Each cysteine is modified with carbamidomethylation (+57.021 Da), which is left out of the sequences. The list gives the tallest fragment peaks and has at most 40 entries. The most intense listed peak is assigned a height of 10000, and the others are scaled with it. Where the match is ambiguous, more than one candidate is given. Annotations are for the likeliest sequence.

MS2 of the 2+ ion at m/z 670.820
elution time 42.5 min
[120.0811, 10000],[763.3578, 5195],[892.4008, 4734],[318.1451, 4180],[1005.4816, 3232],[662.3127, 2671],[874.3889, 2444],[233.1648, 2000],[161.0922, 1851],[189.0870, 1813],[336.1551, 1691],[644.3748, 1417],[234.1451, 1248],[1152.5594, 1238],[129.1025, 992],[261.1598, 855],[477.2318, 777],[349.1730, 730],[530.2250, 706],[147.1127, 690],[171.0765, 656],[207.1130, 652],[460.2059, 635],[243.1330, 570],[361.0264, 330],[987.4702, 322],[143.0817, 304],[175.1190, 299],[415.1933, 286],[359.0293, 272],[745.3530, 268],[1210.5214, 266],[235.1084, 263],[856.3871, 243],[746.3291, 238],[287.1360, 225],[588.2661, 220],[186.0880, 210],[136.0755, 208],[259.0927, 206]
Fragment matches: y(1) (147.1127), y(2) (234.1451), y(3) (349.1730), y(4) (477.2318), y(6) (662.3127), y(7) (763.3578), y(8) (892.4008), y(9) (1005.4816), y(10) (1152.5594), b(2) (189.0870), b(3) (336.1551), y(1)-H2O (129.1025), y(4)-NH3 (460.2059), y(5)-NH3 (588.2661), y(7)-H2O (745.3530), y(7)-NH3 (746.3291), y(8)-H2O (874.3889), y(9)-H2O (987.4702), b(2)-H2O (171.0765), b(3)-H2O (318.1451), a(2) (161.0922), internal-GQ (186.0880), internal-SF-CO (207.1130), internal-FL-CO (233.1648), internal-SF (235.1084), internal-LE (243.1330), internal-FL (261.1598), internal-TGQ (287.1360), internal-TGQQ (415.1933), F immonium (120.0811)
Plausible peptides:
1. TSFLETGQQDSK - secure
Theoretical neutral mass: 1339.6256 Da | Share of listed intensity explained: 92% | From protein: Uncharacterized protein (A0A3Q7FP29) | Location: 143-154 | Taxon: Solanum lycopersicum | Neutral mass: 1339.625 Da | Residues whose order the peaks leave open: T1-S2, G7-Q8

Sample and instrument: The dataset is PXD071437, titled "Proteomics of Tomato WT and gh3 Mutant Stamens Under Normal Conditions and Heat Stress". Sampled organism(s): Solanum lycopersicum. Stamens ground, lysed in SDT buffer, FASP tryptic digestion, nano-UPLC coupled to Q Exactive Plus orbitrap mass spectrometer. The protease used was trypsin.